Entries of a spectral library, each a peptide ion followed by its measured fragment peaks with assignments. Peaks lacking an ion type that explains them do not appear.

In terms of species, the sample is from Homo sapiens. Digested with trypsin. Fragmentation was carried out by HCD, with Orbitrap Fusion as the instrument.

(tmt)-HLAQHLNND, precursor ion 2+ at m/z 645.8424
110.0712	50	immonium H
223.1553	4	int. HL-CO
228.1341	5	int. LN
229.0924	5	int. NN
230.1700	25	tag ion
231.0608	3	y(2)-NH3
248.0876	8	y(2)
251.1503	6	int. HL
340.2072	11	b(4) 2+
345.1036	8	y(3)-NH3
362.1299	6	y(3)
367.2284	17	b(1)
400.2245	4	b(5)-NH3 2+
408.7370	61	b(5) 2+
458.1880	3	y(4)-NH3
465.2798	19	b(6) 2+
480.3125	17	b(2)
522.3011	22	b(7) 2+
551.3500	32	b(3)
579.3229	7	b(8) 2+
579.8195	9	b(8) 2+ iso1
595.2466	9	y(5)-NH3
612.2747	8	y(5)
636.8361	4	precursor-H2O 2+
637.3279	30	precursor-NH3 2+
651.4142	10	a(4)
679.4088	100	b(4)
788.4721	11	a(5)
816.4678	30	b(5)
901.5588	3	a(6)
929.5488	10	b(6)
Estimated confidence: 99%

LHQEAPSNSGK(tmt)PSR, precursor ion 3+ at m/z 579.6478
110.0712	21	immonium H
175.1185	4	y(1)
223.1552	22	a(2)
230.1695	5	tag ion
251.1498	70	b(2)
258.1085	6	int. QE
266.1243	5	int. HQ
329.1453	5	int. QEA
342.1773	3	y(3)-NH3
359.2026	5	y(3)
379.2082	10	b(3)
487.7830	4	y(7) 2+
508.2521	3	b(4)
541.9510	50	y(13) 3+
571.3181	3	y(9)-NH3 2+
573.9705	3	precursor-NH3 3+
574.3060	6	precursor-NH3 3+ iso1
615.3436	39	y(10) 2+
670.8572	8	y(11)-H2O 2+
679.8650	48	y(11) 2+
734.8885	19	y(12)-H2O 2+
735.3838	48	y(12)-NH3 2+
743.8940	100	y(12) 2+
812.4177	4	y(13) 2+
1061.5902	3	y(8)
1141.6221	3	y(9)-NH3
1158.6466	12	y(9)
1229.6840	4	y(10)
Estimated confidence: 99%

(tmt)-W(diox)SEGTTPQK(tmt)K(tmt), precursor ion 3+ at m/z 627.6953
230.1699	75	tag ion
376.2749	18	y(1)
448.2393	51	b(1)
479.8256	48	y(4) 2+
530.3510	9	y(5) 2+
535.2718	6	b(2)
580.8745	6	y(6) 2+
609.3851	28	y(7) 2+
621.6913	39	precursor-H2O 3+
664.3129	15	b(3)
673.9041	16	y(8) 2+
717.4216	100	y(9) 2+
721.3370	7	b(4)
733.5354	8	y(2)
753.4069	7	b(9) 2+
822.3807	12	b(5)
895.4414	6	a(6)
905.4234	8	b(6)-H2O
923.4269	18	b(6)
958.6473	34	y(4)
1059.6952	5	y(5)
1433.8363	5	y(9)
Estimated confidence: 90%